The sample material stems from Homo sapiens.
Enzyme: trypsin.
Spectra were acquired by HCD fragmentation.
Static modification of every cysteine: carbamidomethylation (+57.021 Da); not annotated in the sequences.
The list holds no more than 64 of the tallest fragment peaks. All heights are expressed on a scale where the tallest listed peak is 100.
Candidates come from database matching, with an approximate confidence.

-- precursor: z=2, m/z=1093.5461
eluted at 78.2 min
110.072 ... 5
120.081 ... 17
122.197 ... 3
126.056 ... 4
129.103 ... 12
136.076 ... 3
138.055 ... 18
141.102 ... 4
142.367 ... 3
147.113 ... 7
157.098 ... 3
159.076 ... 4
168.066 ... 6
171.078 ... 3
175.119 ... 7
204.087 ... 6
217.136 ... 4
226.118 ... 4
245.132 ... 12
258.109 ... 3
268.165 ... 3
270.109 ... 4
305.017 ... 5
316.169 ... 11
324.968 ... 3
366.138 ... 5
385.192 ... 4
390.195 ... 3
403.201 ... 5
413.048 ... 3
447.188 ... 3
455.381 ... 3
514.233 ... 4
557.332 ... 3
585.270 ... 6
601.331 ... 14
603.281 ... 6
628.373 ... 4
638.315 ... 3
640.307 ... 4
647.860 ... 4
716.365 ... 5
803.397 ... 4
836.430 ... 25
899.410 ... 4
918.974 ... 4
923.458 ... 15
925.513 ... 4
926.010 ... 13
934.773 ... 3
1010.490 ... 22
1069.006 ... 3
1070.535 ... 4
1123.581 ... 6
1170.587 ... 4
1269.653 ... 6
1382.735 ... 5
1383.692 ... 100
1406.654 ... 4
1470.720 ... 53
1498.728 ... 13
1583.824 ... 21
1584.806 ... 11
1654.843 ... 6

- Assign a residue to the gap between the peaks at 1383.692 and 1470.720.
  Observed 87.028, residue mass 87.032, matched to serine (S).

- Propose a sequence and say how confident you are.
  MLAQ(deam)SALSPYLSSPVSSYQR - fairly high; alternatively MLASQ(deam)ALSPYLSSPVSSYQR - very low
Two adjacent residues could be the other way round.

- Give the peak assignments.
  1383.692: y12
1470.720: y13
836.430: y7
1010.490: y9
923.458: y8
245.132: b2
316.169: b3
175.119: y1
603.281: b6
1123.581: y10
1654.843: y15
585.270: b6-H2O
716.365: b7
640.307: y5
217.136: a2
514.233: b5-H2O
803.397: b8
159.076: int(SA)
136.076: imm. Y

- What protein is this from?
  RNA-binding motif, single-stranded-interacting protein 2 (RBMS2, Q15434), residues 273 to 292.

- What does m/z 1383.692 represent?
  m/z 1383.692 is assigned as y12, that is, the last 12 residues (PYLSSPVSSYQR), charge 1+.

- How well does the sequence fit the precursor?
  From the calculated m/z, 1093.5435, an error of +2.3 ppm follows.

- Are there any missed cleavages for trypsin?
  None were missed.